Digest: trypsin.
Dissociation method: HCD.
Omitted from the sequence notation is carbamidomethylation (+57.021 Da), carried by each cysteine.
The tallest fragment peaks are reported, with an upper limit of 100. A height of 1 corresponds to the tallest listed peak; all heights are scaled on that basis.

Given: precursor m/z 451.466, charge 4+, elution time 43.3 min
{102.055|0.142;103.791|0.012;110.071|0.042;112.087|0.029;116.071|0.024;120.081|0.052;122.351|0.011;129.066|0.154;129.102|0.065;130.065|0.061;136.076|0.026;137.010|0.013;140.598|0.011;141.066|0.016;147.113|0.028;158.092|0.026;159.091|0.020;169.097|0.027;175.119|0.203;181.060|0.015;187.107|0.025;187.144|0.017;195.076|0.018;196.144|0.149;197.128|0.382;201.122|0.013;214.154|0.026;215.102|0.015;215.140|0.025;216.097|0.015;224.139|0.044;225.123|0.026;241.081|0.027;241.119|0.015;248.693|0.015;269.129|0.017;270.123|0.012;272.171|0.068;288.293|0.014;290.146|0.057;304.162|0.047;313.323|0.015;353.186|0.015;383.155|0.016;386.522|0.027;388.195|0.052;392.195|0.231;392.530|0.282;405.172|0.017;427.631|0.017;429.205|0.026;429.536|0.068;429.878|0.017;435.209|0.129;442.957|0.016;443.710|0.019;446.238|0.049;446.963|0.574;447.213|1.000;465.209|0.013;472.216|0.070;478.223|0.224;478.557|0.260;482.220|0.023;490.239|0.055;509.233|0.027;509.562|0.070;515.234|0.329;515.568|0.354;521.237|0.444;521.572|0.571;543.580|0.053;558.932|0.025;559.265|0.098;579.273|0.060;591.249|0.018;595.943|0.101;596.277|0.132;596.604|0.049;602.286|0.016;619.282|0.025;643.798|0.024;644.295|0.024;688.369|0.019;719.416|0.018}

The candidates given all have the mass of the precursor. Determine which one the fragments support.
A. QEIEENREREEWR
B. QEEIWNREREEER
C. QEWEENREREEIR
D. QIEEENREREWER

The answer is D. Matching the b and y ions to the spectrum gives 9 for A, 6 for B, 3 for C and 11 for D.

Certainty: very high, 99%
Peak labels:
- immonium E, 102.055
- immonium R-NH3, 112.087
- y_1-NH3, 158.092
- immonium W, 159.091
- y_1, 175.119
- a_2, 214.154
- b_2-H2O, 224.139
- b_2-NH3, 225.123
- y_2, 304.162
- b_3-H2O, 353.186
- y_5++, 388.195
- y_8+++, 392.195
- y_8+++ iso1, 392.530
- y_9+++, 435.209
- y_6-H2O++, 443.710
- p-H2O++++, 446.963
- p-NH3++++, 447.213
- y_10+++, 478.223
- y_10+++ iso1, 478.557
- b_4-H2O, 482.220
- y_3, 490.239
- y_11+++, 521.237
- y_11+++ iso1, 521.572
- b_12+++, 543.580
- y_12+++, 558.932
- y_8-NH3++, 579.273
- y_4, 619.282
- y_9-NH3++, 643.798
- y_9-NH3++ iso1, 644.295